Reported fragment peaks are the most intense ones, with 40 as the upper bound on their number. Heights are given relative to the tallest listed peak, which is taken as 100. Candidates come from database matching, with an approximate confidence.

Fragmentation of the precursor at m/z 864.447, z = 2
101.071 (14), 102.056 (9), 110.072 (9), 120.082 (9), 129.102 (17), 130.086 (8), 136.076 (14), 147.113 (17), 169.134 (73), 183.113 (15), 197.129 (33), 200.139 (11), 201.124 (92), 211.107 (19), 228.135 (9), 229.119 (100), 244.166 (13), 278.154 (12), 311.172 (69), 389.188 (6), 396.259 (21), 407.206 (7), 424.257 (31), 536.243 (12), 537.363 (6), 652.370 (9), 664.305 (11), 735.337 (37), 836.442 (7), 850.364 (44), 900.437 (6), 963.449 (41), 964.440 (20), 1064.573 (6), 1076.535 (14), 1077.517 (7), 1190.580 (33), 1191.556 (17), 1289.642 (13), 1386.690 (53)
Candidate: EVIPVNILDAQEEMK
Match confidence: 99%
Modifications: none
Monoisotopic mass: 1726.8811 Da
Explained intensity: 83%
Backbone bonds with an ion: 12 of 14
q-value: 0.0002
Order not shown by the fragments: E1-V2
Annotated peaks:
101.071 14 Q immonium
102.056 9 a1
110.072 9 ?
120.082 9 ?
129.102 17 y1-H2O
130.086 8 y1-NH3
136.076 14 ?
147.113 17 y1
169.134 73 internal PV-CO
183.113 15 ?
197.129 33 internal PV
200.139 11 internal NI-CO
201.124 92 a2
211.107 19 b2-H2O
228.135 9 internal NI
229.119 100 b2
244.166 13 ?
278.154 12 y2
311.172 69 internal PVN
389.188 6 y3-H2O
396.259 21 ?
407.206 7 ?
424.257 31 internal IPVN
536.243 12 y4
537.363 6 ?
652.370 9 b6
664.305 11 y5
735.337 37 y6
836.442 7 ?
850.364 44 y7
900.437 6 ?
963.449 41 y8
964.440 20 ?
1064.573 6 ?
1076.535 14 y9
1077.517 7 ?
1190.580 33 y10
1191.556 17 ?
1289.642 13 y11
1386.690 53 y12

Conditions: The sample was taken from Rattus norvegicus. Conditions of this sample: material: primary hippocampal neurons, immunoprecipitate; time: 10 days in vitro. Digestion of the proteins employed trypsin. The instrument in this experiment was Q Exactive HF-X. Peaks come from MaxQuant's processed lists, in which most multiply charged fragments are given as 1+.